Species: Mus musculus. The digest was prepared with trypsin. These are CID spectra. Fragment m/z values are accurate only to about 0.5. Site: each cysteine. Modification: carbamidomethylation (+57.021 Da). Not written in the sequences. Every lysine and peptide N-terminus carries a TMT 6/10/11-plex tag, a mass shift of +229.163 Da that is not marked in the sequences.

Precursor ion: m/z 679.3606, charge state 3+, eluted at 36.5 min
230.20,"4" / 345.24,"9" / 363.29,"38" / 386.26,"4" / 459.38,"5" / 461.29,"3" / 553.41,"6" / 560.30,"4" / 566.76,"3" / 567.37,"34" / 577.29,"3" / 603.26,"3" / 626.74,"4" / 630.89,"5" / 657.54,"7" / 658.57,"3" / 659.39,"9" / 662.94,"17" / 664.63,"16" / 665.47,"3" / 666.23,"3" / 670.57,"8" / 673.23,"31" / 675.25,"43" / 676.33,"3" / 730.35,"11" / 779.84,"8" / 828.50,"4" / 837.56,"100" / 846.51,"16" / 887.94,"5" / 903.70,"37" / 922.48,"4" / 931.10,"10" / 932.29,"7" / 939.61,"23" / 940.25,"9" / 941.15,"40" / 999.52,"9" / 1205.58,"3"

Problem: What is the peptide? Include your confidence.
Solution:
  DGSADTKPTQVDTSR (confidence 99%)

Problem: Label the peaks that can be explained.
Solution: b1 345.24, y3 363.29, b7++ 567.37, y5 577.29, y9++ 630.89, b5 675.25, b5 iso1 676.33, b11++ 779.84, b12-H2O++ 828.50, b12++ 837.56, y14++ 846.51, b13++ 887.94, y8 903.70

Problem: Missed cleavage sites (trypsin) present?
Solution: There are none.

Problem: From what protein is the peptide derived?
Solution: Leucine-rich repeat neuronal protein 1 (Lrrn1, Q61809), residues 697 to 711.

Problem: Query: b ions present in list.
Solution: b1, b5, b7, b11, b12 and b13.

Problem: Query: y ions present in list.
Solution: y3, y5, y8, y9 and y14.